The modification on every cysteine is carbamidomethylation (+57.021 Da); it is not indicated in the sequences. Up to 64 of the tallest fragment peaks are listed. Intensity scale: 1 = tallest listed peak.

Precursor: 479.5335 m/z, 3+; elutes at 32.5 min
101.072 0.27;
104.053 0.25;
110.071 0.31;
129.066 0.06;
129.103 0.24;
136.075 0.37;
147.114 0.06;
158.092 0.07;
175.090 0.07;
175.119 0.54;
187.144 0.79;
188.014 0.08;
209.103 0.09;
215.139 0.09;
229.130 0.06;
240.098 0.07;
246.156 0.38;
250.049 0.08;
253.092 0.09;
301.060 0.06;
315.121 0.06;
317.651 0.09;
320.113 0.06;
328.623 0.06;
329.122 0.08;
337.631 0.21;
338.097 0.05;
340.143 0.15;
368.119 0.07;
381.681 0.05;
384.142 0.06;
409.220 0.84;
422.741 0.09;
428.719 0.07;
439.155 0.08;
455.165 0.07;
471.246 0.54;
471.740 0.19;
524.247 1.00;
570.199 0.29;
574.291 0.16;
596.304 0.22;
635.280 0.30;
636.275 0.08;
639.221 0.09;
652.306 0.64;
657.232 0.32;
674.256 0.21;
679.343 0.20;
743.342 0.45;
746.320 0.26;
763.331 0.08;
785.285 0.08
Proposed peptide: MAHDDSQQDYAR 0.99
Mods: none
Bond coverage: 8 of 11
Observed mass: 1435.579 Da
Order not shown by the fragments: M1-H3
Fragment assignments:
101.072 0.27 Q immonium;
104.053 0.25 M immonium;
110.071 0.31 H immonium;
129.066 0.06 ?;
129.103 0.24 ?;
136.075 0.37 Y immonium;
147.114 0.06 ?;
158.092 0.07 y1-NH3;
175.090 0.07 a2;
175.119 0.54 y1;
187.144 0.79 ?;
188.014 0.08 ?;
209.103 0.09 internal-AH;
215.139 0.09 ?;
229.130 0.06 y2-NH3;
240.098 0.07 ?;
246.156 0.38 y2;
250.049 0.08 ?;
253.092 0.09 internal-HD;
301.060 0.06 ?;
315.121 0.06 ?;
317.651 0.09 y5-H2O^2;
320.113 0.06 b6-H2O^2;
328.623 0.06 ?;
329.122 0.08 b6^2;
337.631 0.21 ?;
338.097 0.05 ?;
340.143 0.15 b3;
368.119 0.07 internal-HDD;
381.681 0.05 y6-H2O^2;
384.142 0.06 b7-H2O^2;
409.220 0.84 y3;
422.741 0.09 ?;
428.719 0.07 ?;
439.155 0.08 internal-AHDD;
455.165 0.07 ?;
471.246 0.54 ?;
471.740 0.19 ?;
524.247 1.00 y4;
570.199 0.29 b5;
574.291 0.16 ?;
596.304 0.22 ?;
635.280 0.30 y5-NH3;
636.275 0.08 ?;
639.221 0.09 b6-H2O;
652.306 0.64 y5;
657.232 0.32 b6;
674.256 0.21 ?;
679.343 0.20 ?;
743.342 0.45 ?;
746.320 0.26 ?;
763.331 0.08 y6-NH3;
785.285 0.08 b7

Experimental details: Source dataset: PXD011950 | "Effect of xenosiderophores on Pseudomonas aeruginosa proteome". The sample under study is from Pseudomonas aeruginosa PAO1. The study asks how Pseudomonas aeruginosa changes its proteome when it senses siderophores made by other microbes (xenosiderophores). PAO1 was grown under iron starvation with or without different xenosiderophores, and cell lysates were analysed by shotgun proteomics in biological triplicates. Recorded for this sample: strain: PAO1; material: cell lysate; medium: iron-starvation medium. The proteins underwent trypsin digestion. MS/MS acquired on Q Exactive.